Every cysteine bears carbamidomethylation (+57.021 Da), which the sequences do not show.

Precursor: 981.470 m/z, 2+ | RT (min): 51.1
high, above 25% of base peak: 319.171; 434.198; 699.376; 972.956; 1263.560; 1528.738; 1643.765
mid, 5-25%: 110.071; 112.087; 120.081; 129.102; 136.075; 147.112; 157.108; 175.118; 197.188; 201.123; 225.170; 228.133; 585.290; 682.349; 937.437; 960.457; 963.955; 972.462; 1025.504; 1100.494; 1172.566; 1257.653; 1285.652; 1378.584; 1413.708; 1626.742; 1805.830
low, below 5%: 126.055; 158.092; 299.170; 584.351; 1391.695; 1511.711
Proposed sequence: RLGSAVDYYFIQDDGSR
Confidence: confident, 99%
Lower-ranked matches: none in contention
Modifications: none; Elemental formula: C86H128N24O29; Calculated mass: 1960.9279 Da; Share of listed intensity explained: 87%; Source protein: DNA polymerase epsilon catalytic subunit A (POLE, Q07864)
Fragment matches:
ion	m/z
y1	175.12
y3	319.17
y4	434.20
y8	937.44
y9	1100.49
y10	1263.56
y11	1378.58
y16	1805.83
b6	584.35
b7	699.38
b9	1025.50
b10	1172.57
b11	1285.65
b12	1413.71
b13	1528.74
b14	1643.77
y1-18	157.11
y1-17	158.09
b7-17	682.35
b13-17	1511.71
b14-17	1626.74
a11	1257.65
p-18(2+)	972.46
p-17(2+)	972.96
R-17 immonium	112.09
F immonium	120.08
Y immonium	136.08

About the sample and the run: The sample was sourced from Homo sapiens. The sample: strain: HEK293; material: cells; extract: total proteome; method: SILAC labelling; fraction: 03. Enzyme: trypsin. Tandem mass spectra were obtained by HCD.